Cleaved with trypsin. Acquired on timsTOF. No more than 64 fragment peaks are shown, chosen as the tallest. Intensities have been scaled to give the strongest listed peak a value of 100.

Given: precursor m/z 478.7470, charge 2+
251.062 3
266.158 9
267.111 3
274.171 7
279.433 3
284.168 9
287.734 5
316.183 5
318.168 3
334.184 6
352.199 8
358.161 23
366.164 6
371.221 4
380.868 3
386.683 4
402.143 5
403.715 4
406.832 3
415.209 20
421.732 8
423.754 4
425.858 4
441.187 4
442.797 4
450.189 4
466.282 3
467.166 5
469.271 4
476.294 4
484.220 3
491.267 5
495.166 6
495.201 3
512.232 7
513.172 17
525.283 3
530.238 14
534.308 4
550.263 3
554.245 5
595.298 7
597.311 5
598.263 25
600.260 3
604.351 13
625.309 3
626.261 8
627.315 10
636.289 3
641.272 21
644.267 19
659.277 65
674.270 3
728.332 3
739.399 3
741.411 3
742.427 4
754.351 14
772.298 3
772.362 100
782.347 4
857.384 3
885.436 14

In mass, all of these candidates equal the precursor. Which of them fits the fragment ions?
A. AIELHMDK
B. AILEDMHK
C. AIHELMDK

Candidate B: AILEDMHK. Matched b and y ions stand at 4 for A, 7 for B and 3 for C.

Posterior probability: 0.99
Annotated peaks: y2 at 284.168, y3 at 415.209, y4 at 530.238, y5 at 659.277, y6 at 772.362, y6^2 at 386.683, y7 at 885.436, y2-H2O at 266.158, y4-H2O at 512.232, y5-H2O at 641.272, y6-H2O at 754.351, int. LED at 358.161, int. EDMH at 513.172